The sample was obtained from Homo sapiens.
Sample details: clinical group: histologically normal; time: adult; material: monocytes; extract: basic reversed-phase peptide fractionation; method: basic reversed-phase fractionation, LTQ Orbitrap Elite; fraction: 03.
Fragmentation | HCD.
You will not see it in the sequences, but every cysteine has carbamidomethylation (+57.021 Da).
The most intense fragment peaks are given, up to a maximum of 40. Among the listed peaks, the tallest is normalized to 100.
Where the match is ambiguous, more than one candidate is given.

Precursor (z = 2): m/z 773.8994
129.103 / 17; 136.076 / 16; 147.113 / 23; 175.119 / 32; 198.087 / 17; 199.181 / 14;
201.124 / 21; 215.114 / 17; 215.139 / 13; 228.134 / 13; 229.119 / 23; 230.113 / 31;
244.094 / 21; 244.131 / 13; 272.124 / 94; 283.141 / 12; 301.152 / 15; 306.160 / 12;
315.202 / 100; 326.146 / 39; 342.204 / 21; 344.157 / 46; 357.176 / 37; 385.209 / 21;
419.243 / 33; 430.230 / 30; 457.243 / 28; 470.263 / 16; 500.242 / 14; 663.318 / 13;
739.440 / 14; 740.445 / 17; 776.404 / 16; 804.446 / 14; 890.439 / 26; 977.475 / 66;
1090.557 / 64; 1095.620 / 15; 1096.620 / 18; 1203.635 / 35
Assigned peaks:
y1 +R	175.12
y2 +M	306.16
y3 +I	419.24
y5 +ED	663.32
y6 +L	776.40
y7 +N	890.44
y8 +S	977.48
y9 +L	1090.56
y10 +L	1203.64
b3 +[Carbamyl]-ATQ	344.16
b4 +L	457.24
b2-H2O	198.09
b3-H2O	326.15
int NLE	357.18
Proposed peptide: [Carbamyl]-ATQLLSNLEDIMR - 99%
Modified residues: carbamylation on the N-terminus; Monoisotopic mass: 1545.7821 Da; Error: +1.4 ppm; Explained intensity: 43%; Backbone bonds with an ion: 9 of 12; Source protein: Adhesion G protein-coupled receptor E5 (ADGRE5, P48960); Protein positions: 327-339; Stretches of unproven order: A1-Q3, E9-D10